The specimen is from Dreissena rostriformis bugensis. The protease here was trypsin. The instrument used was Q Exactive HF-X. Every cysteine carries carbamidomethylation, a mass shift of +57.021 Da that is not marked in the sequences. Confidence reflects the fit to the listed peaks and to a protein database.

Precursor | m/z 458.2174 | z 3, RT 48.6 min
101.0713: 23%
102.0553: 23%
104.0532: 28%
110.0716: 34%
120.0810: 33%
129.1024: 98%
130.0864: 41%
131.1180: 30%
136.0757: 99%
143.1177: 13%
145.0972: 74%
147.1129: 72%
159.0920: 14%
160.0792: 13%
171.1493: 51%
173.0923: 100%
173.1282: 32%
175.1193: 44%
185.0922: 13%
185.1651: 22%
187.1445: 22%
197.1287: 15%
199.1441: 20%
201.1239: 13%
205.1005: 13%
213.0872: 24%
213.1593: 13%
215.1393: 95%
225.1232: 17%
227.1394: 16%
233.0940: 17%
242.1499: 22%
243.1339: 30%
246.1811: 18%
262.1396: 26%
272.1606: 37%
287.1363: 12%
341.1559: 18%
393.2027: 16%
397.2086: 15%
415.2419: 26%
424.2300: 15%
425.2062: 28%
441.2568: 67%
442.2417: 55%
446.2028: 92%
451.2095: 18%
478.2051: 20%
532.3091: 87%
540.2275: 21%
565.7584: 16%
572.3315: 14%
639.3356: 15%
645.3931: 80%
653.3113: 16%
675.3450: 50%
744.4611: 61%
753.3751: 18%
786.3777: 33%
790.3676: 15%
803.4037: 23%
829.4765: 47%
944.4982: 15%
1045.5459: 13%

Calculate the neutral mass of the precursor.
1371.630 Da, from (m/z − 1.00728) × 3.

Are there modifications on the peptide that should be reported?
None.

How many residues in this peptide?
Peptide length = 11 residues.

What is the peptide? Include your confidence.
LEPDQHIDYDK (confidence 0.99)

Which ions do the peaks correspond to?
{"y1": 147.1129, "y2": 262.1396, "y3": 425.2062, "y4": 540.2275, "y5": 653.3113, "y6": 790.3676, "y9^2+": 565.7584, "b2": 243.1339, "y1-H2O": 129.1024, "y1-NH3": 130.0864, "y7-NH3^2+": 451.2095, "b2-H2O": 225.1232, "a2": 215.1393, "int. PDQH": 478.2051, "imm. Q": 101.0713, "imm. E": 102.0553, "imm. H": 110.0716, "imm. Y": 136.0757}

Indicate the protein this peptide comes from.
Aconitate hydratase, mitochondrial (DPMN_035060, A0A9D4RML8, Dreissena polymorpha), residues 64 to 74; number of other genes with the same peptide: 1.

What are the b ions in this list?
b2.